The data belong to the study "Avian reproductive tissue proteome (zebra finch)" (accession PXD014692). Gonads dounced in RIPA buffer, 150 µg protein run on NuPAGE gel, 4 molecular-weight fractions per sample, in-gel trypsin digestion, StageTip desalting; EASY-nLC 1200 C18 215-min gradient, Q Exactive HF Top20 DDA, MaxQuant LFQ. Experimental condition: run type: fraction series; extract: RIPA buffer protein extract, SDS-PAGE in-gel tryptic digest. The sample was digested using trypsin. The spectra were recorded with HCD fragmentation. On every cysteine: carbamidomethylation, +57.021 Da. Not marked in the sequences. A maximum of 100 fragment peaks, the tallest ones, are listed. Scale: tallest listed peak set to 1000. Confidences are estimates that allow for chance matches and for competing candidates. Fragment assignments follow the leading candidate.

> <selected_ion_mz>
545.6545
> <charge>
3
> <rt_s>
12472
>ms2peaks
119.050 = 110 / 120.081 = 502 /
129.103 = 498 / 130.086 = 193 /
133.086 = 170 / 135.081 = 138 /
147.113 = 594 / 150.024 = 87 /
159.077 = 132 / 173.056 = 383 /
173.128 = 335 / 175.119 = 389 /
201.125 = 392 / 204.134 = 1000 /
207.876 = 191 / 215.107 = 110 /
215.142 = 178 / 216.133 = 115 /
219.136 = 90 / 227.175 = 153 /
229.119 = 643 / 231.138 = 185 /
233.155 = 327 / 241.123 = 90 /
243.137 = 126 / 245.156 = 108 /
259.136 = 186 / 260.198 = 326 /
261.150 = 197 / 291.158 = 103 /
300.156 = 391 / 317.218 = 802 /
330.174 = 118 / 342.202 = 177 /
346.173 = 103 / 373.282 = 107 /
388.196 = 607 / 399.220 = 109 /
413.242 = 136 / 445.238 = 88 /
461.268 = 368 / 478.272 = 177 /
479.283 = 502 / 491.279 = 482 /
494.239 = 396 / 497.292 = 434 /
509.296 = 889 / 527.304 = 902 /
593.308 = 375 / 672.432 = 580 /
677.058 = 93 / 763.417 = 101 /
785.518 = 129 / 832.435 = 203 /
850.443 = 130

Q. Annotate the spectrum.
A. 147.113 y1+ +K, 260.198 y2+ +L, 373.282 y3+ +L, 672.432 y6+ +ADI, 785.518 y7+ +L, 173.056 b2+ +DG, 494.239 b5+ +ALH, 593.308 b6+ +V, 763.417 b8+ +IG, 850.443 b9+ +S, 129.103 y1-H2O+, 130.086 y1-NH3+, 832.435 b9-H2O+, 300.156 int(LAD), 342.202 int(DIL), 413.242 int(LADI)

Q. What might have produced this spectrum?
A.
- DGALHVIGSLADILLK (confident)

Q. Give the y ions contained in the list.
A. y1, y2, y3, y6 and y7.

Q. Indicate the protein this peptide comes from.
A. Importin 8 (IPO8, H0ZMH9), residues 429 to 444.

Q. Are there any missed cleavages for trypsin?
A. There are none.

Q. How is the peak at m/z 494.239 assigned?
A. m/z 494.239 is due to b5+, that is, the first 5 residues (DGALH), charge 1+.